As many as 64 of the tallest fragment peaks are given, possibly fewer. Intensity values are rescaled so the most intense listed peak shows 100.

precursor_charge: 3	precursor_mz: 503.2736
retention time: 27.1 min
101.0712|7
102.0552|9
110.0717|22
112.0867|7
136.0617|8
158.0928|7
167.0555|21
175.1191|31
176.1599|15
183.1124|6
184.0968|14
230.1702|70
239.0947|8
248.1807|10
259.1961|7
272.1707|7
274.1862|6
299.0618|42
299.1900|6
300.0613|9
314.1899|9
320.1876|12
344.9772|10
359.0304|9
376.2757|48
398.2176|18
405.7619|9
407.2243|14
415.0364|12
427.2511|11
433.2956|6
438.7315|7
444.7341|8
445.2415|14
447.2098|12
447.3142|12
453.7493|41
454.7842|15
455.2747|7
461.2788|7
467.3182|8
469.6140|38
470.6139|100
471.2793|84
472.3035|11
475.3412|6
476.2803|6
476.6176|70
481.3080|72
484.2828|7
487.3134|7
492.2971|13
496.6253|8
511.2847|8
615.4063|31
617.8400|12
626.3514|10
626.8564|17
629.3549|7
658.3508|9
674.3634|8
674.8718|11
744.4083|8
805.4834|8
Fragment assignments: 376.2757 is y1 +K[TMT6plex], 447.3142 is y2 +A, 615.4063 is y4 +PA, 492.2971 is y7²⁺ +PRD, 447.2098 is b5²⁺, 427.2511 is b2-H3PO4, 398.2176 is b5-H3PO4²⁺, 470.6139 is parent-H3PO4³⁺, 101.0712 is imm. Q, 112.0867 is imm. R-NH3, 230.1702 is intact tag
Ranking: {"[TMT6plex]-S[Phospho]QPRDPAAK[TMT6plex]": "confident, 99%"}
PTMs: a TMT 6/10/11-plex tag on the N-terminus, phosphorylation on S1 and a TMT 6/10/11-plex tag on K9; Chemical formula: C56[13C]8H109N16[15N]2O21P; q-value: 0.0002; Organism: Mus musculus; Measured neutral mass: 1506.799 Da; Stretches of unproven order: S1-Q2, P3-D5, P6-A7

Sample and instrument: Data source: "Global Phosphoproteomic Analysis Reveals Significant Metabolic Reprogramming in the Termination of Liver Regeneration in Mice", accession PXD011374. Source species: Mus musculus. The study maps protein phosphorylation in mouse liver at day 5 after partial hepatectomy, the termination phase of liver regeneration. It compares this with control liver. Samples were TMT-labelled and pooled, fractionated by high-pH reverse-phase chromatography, and phosphopeptides were enriched before LC-MS/MS. Sample conditions: material: liver; extract: phosphopeptides (IMAC enrichment). Enzymatic digestion was performed using trypsin. These are HCD spectra acquired on Q Exactive Plus.